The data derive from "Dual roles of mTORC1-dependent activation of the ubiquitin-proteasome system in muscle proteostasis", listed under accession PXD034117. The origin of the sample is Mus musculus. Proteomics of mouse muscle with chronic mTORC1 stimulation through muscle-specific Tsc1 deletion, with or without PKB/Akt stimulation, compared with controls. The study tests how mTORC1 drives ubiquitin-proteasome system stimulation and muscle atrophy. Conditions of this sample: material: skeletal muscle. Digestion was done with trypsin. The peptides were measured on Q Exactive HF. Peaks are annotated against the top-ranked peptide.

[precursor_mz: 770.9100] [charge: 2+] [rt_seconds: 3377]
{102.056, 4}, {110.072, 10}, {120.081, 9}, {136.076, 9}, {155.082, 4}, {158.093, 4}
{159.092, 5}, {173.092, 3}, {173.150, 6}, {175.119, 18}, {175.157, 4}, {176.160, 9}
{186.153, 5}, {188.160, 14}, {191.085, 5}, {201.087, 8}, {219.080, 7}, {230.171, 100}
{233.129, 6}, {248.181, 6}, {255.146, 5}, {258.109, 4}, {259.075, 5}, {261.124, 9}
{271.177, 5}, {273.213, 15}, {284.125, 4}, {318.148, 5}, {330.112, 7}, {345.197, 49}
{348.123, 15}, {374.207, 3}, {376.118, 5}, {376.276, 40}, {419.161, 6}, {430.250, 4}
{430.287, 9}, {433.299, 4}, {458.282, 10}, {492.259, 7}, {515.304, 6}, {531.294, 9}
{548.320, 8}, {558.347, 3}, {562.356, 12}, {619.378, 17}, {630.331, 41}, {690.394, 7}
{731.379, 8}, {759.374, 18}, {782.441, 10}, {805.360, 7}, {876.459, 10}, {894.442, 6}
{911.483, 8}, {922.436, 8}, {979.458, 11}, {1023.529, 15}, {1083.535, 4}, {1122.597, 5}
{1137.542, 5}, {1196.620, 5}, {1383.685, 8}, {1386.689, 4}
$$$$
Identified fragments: 376.276 -> y_1 +K[+229.1629], 562.356 -> y_2 +W, 619.378 -> y_3 +G, 782.441 -> y_4 +Y, 911.483 -> y_5 +E, 1083.535 -> y_7 +GD, 1196.620 -> y_8 +L, 345.197 -> b_1 +[+229.1629]-D, 458.282 -> b_2 +L, 515.304 -> b_3 +G, 630.331 -> b_4 +D, 759.374 -> b_5 +E, 922.436 -> b_6 +Y, 979.458 -> b_7 +G, 430.287 -> a_2, 731.379 -> a_5, 894.442 -> a_6, 102.056 -> imm(E), 136.076 -> imm(Y), 159.092 -> imm(W), 230.171 -> intact tag
Candidate: [+229.1629]-DLGDEYGWK[+229.1629]
Match probability: 99%
Modified residues: a TMT 6/10/11-plex tag on the N-terminus and a TMT 6/10/11-plex tag on K9
Elemental formula: C65[13C]8H107N13[15N]2O21
Theoretical neutral mass: 1539.7975 Da
Precursor error: +5.2 ppm
Share of listed intensity explained: 56%
Bonds covered: 8 of 8
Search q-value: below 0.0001
Taxon: Mus musculus
Order taken from the database: none